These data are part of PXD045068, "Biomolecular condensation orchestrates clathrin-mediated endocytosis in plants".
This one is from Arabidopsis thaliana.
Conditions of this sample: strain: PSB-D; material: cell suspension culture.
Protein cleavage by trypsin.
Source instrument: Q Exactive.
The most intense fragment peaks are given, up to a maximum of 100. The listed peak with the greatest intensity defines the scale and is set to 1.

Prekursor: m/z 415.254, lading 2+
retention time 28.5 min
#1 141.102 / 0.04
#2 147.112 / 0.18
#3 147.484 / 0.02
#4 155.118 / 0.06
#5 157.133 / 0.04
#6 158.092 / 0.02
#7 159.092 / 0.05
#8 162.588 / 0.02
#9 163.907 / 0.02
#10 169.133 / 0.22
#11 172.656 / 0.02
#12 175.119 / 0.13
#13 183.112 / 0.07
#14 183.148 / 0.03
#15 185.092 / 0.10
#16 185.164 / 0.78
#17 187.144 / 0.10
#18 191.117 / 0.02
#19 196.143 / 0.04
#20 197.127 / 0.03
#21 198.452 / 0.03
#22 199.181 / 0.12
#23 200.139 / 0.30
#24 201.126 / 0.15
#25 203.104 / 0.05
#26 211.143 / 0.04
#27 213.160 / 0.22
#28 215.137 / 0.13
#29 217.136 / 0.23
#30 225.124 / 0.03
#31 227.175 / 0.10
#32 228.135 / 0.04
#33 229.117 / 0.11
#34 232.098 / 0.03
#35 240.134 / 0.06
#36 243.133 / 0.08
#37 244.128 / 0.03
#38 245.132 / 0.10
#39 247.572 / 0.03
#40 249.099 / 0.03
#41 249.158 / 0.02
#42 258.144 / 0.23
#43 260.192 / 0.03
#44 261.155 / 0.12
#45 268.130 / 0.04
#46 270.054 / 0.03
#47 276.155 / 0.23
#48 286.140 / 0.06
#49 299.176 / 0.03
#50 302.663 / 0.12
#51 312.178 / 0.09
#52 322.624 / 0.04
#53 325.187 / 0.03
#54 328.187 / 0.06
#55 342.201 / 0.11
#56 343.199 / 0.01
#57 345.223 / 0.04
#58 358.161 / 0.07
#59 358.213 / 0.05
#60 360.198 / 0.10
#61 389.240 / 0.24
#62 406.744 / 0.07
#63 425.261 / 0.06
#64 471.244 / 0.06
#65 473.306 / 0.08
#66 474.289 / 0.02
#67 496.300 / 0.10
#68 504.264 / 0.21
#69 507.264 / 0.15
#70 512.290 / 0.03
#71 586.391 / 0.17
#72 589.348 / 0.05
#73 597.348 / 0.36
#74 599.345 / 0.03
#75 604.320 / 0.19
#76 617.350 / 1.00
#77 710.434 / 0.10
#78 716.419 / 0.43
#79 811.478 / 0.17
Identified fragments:
617.35,y5
185.16,a2
716.42,y6
389.24,y3
258.14,y2-18
276.16,y2
213.16,b2
504.26,y4
147.11,y1
215.14,internal IE-28
342.20,internal IDI
229.12,internal ID
243.13,internal IE
358.16,internal DIE
406.74,precursor-17^2
328.19,internal VID
471.24,internal IDIE
225.12,internal IE-18
599.35,y5-18
Suggested sequence: LVIDIEK [very high, 99%]
Modified residues: none | Formula: C38H68N8O12 | Calculated monoisotopic mass: 828.4957 Da | Matched intensity: 48% | Backbone bonds with an ion: 6 of 6 | Neutral mass: 828.493 Da | Order not fixed by the main ion series: none